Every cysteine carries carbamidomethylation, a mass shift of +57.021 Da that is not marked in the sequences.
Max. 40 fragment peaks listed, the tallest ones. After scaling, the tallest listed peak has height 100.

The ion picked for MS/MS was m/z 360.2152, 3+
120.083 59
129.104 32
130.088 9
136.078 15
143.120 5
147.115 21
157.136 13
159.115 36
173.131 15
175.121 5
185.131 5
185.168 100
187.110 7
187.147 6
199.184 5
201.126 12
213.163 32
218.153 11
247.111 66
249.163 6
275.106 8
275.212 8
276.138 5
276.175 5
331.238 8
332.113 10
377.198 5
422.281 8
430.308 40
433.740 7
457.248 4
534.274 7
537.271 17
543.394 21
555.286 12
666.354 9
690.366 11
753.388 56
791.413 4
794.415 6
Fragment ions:
147.115,y1
275.212,y2
422.281,y3
666.354,y5
753.388,y6
377.198,y6++
433.740,y7++
213.163,b2
129.104,y1-H2O
130.088,y1-NH3
185.168,a2
173.131,int. IS-CO
201.126,int. IS
276.175,int. FK
332.113,int. SED
120.083,immonium F
Best hit: IVISEDFKK (99%)
Modified residues: none; Precursor mass error: +15.5 ppm; Source protein: Diaminopimelate epimerase (dapF, A0A1D2LWM3); Protein positions: 286-294; Taxon: Brochothrix thermosphacta; Precursor neutral mass: 1077.624 Da

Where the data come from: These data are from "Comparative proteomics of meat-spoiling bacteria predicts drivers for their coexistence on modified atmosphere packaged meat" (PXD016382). Experimental condition: material: bacterial cells; medium: meat simulation medium; time: exponential growth phase. The peptides come from proteins digested with trypsin. Recorded with HCD fragmentation (instrument: Q Exactive HF-X).